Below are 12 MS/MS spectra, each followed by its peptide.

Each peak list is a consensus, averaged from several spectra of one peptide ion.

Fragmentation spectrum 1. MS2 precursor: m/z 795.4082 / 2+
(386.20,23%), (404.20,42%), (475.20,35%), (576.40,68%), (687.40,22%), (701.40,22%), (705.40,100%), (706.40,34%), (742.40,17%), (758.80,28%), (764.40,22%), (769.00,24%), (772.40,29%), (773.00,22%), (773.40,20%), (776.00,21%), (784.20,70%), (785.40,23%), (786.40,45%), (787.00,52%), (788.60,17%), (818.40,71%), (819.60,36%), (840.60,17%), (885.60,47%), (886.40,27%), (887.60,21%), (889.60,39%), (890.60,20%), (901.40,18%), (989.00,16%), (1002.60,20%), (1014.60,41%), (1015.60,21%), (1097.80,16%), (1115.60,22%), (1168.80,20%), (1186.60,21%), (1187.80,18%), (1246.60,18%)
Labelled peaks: y(3) (404.20) | y(4) (475.20) | y(5) (576.40) | y(6) (705.40) | y(7) (818.40) | y(8) (889.60) | y(9) (1002.60) | y(11) (1246.60) | b(6) (701.40) | b(7) (772.40) | b(8) (885.60) | b(9) (1014.60) | b(10) (1115.60) | b(11) (1186.60) | y(3)-18 (386.20) | y(6)-18 (687.40) | prec-18(2+) (786.40) | y(6)+i (706.40) | y(7)+i (819.60) | b(8)+i (886.40) | y(8)+i (890.60) | b(9)+i (1015.60)
Interpretation: VMLDELAIETAQEK
Reliability: 0.99
Modifications: none
Explained intensity: 65%
Order taken from the database: V1-L3, D4-E5, Q12-K14

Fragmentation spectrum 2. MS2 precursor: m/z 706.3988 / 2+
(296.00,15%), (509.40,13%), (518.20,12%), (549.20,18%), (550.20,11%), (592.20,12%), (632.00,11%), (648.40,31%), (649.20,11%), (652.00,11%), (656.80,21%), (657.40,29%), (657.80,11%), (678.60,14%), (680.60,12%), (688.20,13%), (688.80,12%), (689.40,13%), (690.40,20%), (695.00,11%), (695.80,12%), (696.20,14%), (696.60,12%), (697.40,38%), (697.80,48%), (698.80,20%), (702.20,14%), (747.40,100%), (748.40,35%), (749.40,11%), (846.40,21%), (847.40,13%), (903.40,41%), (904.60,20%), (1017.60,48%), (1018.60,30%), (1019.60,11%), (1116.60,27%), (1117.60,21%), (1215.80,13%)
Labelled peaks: y(4) (518.20) | y(6) (690.40) | y(7) (747.40) | y(8) (846.40) | y(9) (903.40) | y(10) (1017.60) | y(11) (1116.60) | y(12) (1215.80) | y(13)(2+) (656.80) | b(3) (296.00) | b(5) (509.40) | b(6)-17 (549.20) | prec-18(2+) (697.80) | y(7)+i (748.40) | y(8)+i (847.40) | y(9)+i (904.60) | y(10)+i (1018.60) | y(11)+i (1117.60)
Interpretation: VPVVNGVGTAELTR
Reliability: 0.99
Modifications: none
Explained intensity: 61%
Order taken from the database: T9-A10, E11-R14

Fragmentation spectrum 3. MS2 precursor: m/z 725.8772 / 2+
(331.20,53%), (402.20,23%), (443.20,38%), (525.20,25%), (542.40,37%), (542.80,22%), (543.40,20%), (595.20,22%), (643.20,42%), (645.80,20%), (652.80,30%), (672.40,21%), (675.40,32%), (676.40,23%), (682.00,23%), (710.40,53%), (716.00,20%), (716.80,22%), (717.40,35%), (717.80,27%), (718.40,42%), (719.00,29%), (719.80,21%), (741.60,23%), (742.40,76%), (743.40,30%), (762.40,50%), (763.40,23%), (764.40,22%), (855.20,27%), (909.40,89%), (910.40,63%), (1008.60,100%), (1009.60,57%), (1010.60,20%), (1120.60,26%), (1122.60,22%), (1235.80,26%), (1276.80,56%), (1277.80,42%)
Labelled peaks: y(3) (331.20) | y(4) (402.20) | y(6) (675.40) | y(7) (762.40) | y(8) (909.40) | y(9) (1008.60) | y(11) (1235.80) | b(4) (443.20) | b(5) (542.40) | b(10) (1120.60) | b(12) (1276.80) | b(5)-17 (525.20) | b(6)-17 (672.40) | prec-18(2+) (716.80) | prec-17(2+) (717.80) | y(7)+i (763.40) | y(8)+i (910.40) | y(9)+i (1009.60) | b(12)+i (1277.80)
Interpretation: SQNIVFSC(cam)LAGVR
Reliability: 0.99
Modifications: carbamidomethylation on C8
Explained intensity: 57%
Order taken from the database: S1-Q2, N3-I4, C8-L9, G11-V12

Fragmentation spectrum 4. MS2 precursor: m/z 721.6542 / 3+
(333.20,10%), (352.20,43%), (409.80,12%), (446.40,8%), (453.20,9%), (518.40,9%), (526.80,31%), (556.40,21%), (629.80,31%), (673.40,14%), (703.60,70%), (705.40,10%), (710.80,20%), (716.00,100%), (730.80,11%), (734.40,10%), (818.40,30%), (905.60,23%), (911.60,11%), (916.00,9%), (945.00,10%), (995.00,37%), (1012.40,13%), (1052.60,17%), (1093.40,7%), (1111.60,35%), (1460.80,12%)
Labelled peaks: y(3) (333.20) | y(4) (446.40) | y(6) (703.60) | y(6)(2+) (352.20) | y(7) (818.40) | y(7)(2+) (409.80) | y(8) (905.60) | y(8)(2+) (453.20) | y(9) (1052.60) | y(9)(2+) (526.80) | y(13)(2+) (734.40) | b(9) (1012.40) | b(10) (1111.60) | b(10)(2+) (556.40) | b(11)(2+) (629.80) | b(12)(2+) (673.40) | b(13) (1460.80) | b(13)(2+) (730.80) | b(16)(2+) (916.00) | b(18)(2+) (995.00) | y(17)-18(2+) (911.60) | b(10)-18 (1093.40) | prec-18(3+) (716.00)
Interpretation: YC(cam)SLTASNDVFSDPC(cam)LGTR
Reliability: 0.90
Modifications: carbamidomethylation on C2 and carbamidomethylation on C15
Explained intensity: 92%
Order taken from the database: Y1-A6, S7-D9, P14-C15, G17-T18

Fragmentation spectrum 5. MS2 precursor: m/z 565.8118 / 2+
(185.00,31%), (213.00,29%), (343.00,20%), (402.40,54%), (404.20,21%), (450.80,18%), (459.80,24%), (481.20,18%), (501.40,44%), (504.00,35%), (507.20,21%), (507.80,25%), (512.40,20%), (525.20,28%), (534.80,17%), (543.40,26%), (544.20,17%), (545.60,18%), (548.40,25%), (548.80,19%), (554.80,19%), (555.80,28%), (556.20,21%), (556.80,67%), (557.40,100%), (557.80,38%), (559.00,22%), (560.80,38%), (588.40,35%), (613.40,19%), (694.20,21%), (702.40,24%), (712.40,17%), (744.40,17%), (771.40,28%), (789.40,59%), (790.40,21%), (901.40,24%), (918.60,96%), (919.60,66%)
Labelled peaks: y(3) (402.40) | y(4) (501.40) | y(5) (588.40) | y(6) (702.40) | y(7) (789.40) | y(8) (918.60) | y(8)(2+) (459.80) | b(2) (213.00) | b(5) (543.40) | y(7)-18 (771.40) | y(8)-17 (901.40) | b(5)-18 (525.20) | b(6)-17 (613.40) | b(7)-17 (712.40) | a(2) (185.00) | prec-18(2+) (556.80) | y(7)+i (790.40) | y(8)+i (919.60)
Interpretation: VLESNSVNIR
Reliability: 0.99
Modifications: none
Explained intensity: 54%
Order taken from the database: V1-L2, N8-R10

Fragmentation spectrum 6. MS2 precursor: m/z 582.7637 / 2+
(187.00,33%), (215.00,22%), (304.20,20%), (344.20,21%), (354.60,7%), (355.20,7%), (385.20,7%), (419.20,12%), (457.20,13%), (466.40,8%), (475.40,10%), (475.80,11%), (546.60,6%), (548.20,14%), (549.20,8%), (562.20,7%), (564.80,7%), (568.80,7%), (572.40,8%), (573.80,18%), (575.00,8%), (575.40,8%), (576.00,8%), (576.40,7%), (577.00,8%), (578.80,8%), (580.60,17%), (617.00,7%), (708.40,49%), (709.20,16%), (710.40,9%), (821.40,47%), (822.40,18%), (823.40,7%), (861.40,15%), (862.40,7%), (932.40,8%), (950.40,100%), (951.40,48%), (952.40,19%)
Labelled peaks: y(2) (304.20) | y(3) (419.20) | y(4) (548.20) | y(5) (708.40) | y(5)(2+) (354.60) | y(6) (821.40) | y(7) (950.40) | y(7)(2+) (475.80) | b(3) (344.20) | b(4) (457.20) | b(7) (861.40) | y(7)-18 (932.40) | a(2) (187.00) | prec-18(2+) (573.80) | y(6)+i (822.40) | b(7)+i (862.40) | y(7)+i (951.40)
Interpretation: TIEIC(cam)EDER
Reliability: 0.99
Modifications: carbamidomethylation on C5
Explained intensity: 67%
Order taken from the database: T1-I2, E8-R9

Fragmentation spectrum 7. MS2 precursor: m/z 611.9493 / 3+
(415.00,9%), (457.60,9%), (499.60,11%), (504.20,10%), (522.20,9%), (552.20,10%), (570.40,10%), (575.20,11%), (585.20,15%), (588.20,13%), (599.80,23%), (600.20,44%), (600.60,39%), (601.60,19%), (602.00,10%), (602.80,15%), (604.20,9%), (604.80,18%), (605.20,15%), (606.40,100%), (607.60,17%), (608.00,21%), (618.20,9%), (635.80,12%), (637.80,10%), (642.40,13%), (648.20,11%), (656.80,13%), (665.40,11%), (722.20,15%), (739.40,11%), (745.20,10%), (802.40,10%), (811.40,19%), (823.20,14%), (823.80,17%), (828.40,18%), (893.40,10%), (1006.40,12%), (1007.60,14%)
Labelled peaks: y(4) (552.20) | y(5) (665.40) | y(6) (828.40) | y(9)(2+) (600.20) | y(10)(2+) (656.80) | b(5) (522.20) | b(8) (893.40) | b(9) (1006.40) | b(10)(2+) (585.20) | b(6)-18 (618.20) | b(5)-18 or b(9)(2+) (504.20)
Interpretation: TSAVYNPC(cam)IYIC(cam)MNK
Reliability: 0.99
Modifications: carbamidomethylation on C8 and carbamidomethylation on C12
Explained intensity: 24%
Organism: Danio rerio
Order taken from the database: T1-Y5, P7-C8, C12-K15

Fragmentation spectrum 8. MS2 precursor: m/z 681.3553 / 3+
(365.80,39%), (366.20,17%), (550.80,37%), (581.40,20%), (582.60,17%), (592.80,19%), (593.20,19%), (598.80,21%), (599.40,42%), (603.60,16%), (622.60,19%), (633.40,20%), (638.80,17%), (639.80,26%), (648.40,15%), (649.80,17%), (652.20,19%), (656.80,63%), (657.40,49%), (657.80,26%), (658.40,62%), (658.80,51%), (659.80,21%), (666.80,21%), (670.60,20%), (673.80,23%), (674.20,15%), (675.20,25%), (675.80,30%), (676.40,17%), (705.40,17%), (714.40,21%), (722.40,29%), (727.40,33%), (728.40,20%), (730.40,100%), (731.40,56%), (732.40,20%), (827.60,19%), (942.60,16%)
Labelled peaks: y(7) (633.40) | y(8) (730.40) | y(8)(2+) (365.80) | y(11)(2+) (550.80) | y(13)(2+) (658.40) | y(14)(2+) (722.40) | b(6) (599.40) | b(7) (727.40) | b(9) (942.60) | b(11)(2+) (592.80) | b(12)(2+) (656.80) | b(13)(2+) (705.40) | b(6)-18 (581.40) | b(7)+i (728.40) | y(8)+i (731.40)
Interpretation: TAAELLQSQNQQPGGSATLK
Reliability: 0.90
Modifications: none
Explained intensity: 51%
Order taken from the database: T1-L6, S8-Q9, N10-Q11, G14-K20

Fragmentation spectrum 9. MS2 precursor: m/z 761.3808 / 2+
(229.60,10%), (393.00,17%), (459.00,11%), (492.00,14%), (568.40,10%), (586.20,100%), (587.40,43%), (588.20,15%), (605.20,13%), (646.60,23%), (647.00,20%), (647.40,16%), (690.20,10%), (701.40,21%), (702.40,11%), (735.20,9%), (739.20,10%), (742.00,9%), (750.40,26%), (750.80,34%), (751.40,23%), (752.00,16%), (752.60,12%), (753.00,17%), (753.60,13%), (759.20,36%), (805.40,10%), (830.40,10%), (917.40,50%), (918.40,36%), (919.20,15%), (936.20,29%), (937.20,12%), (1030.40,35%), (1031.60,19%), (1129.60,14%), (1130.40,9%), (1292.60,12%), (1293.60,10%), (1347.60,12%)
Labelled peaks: y(5) (586.20) | y(6) (701.40) | y(7) (830.40) | y(8) (917.40) | y(8)(2+) (459.00) | y(9) (1030.40) | y(10) (1129.60) | y(11) (1292.60) | y(11)(2+) (646.60) | b(3) (393.00) | b(4) (492.00) | b(5) (605.20) | b(8) (936.20) | b(12) (1347.60) | y(6)+i (702.40) | y(8)+i (918.40) | b(8)+i (937.20) | y(9)+i (1031.60) | y(10)+i (1130.40) | y(11)+i (1293.60)
Interpretation: TQYVISEDPKADR
Reliability: 0.99
Modifications: none
Explained intensity: 57%
Order taken from the database: T1-Q2, P9-D12

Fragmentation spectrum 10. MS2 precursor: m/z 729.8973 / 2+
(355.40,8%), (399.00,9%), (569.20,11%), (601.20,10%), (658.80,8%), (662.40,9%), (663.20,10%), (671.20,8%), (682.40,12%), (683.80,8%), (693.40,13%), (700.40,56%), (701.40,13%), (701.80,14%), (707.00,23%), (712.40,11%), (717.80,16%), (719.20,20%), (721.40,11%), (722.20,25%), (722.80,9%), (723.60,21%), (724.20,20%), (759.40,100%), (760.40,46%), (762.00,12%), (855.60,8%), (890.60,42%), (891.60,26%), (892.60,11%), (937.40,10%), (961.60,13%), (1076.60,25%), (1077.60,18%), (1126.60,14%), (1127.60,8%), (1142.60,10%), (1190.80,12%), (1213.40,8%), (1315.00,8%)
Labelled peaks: y(6) (662.40) | y(7) (759.40) | y(8) (890.60) | y(9) (961.60) | y(10) (1076.60) | b(6) (569.20) | b(7) (700.40) | b(11) (1126.60) | b(12) (1213.40) | b(7)-18 (682.40) | a(4) (355.40) | b(7)+i (701.40) | y(7)+i (760.40) | y(8)+i (891.60) | y(10)+i (1077.60) | b(11)+i (1127.60)
Interpretation: VAVLDAMPTEVSVK
Reliability: 0.99
Modifications: none
Explained intensity: 57%
Order taken from the database: V1-L4, T9-V11, V13-K14

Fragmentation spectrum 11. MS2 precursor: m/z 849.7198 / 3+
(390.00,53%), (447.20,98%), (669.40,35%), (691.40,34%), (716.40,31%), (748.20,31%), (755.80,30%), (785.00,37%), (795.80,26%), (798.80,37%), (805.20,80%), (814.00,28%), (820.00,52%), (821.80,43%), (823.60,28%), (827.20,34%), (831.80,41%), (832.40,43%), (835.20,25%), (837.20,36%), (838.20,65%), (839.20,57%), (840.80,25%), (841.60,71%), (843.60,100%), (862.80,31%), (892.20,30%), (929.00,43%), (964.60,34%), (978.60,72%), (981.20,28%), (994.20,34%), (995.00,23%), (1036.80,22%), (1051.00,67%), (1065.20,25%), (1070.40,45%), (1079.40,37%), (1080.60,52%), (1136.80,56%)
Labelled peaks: y(3) (390.00) | y(4) (447.20) | y(6) (691.40) | y(7) (748.20) | y(9) (892.20) | b(16)(2+) (669.40) | b(19)(2+) (785.00) | b(23)(2+) (929.00) | b(24)(2+) (994.20) | b(25)(2+) (1051.00) | b(26)(2+) (1079.40) | y(8) or b(10) (805.20)
Interpretation: VSSAGMGSGAGGSFLASSGSSGGMLGNEK
Reliability: 0.90
Modifications: none
Explained intensity: 33%
Order taken from the database: V1-A16, S17-G19, S21-G22, N27-K29

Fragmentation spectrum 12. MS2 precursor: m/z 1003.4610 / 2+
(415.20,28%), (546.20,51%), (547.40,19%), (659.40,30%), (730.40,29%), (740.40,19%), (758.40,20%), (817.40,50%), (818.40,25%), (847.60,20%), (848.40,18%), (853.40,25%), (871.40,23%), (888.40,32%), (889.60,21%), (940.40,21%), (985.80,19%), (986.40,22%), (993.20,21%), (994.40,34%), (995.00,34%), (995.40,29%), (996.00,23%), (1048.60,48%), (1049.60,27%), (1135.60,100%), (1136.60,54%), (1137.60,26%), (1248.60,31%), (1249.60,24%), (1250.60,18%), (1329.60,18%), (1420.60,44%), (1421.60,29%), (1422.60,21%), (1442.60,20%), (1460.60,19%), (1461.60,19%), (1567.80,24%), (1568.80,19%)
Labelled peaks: y(4) (415.20) | y(5) (546.20) | y(6) (659.40) | y(7) (730.40) | y(8) (817.40) | y(9) (888.40) | y(10) (1048.60) | y(11) (1135.60) | y(12) (1248.60) | y(14) (1420.60) | y(15) (1567.80) | b(7) (758.40) | b(8) (871.40) | b(14) (1460.60) | b(7)-18 (740.40) | b(8)-18 (853.40) | b(9)-18 (940.40) | b(13)-18 (1329.60) | b(14)-18 (1442.60) | prec-18(2+) (994.40) | y(8)+i (818.40) | y(9)+i (889.60) | y(10)+i (1049.60) | y(11)+i (1136.60) | y(12)+i (1249.60) | y(14)+i (1421.60) | b(14)+i (1461.60) | y(15)+i (1568.80)
Interpretation: YFGAFGDLSC(cam)ASAIMGNPK
Reliability: 0.99
Modifications: carbamidomethylation on C10
Explained intensity: 77%
Order taken from the database: Y1-A4, G6-D7, G16-K19

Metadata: Sample species: Danio rerio. The spectra were recorded with CID fragmentation. Fragment m/z values are accurate only to about 0.5.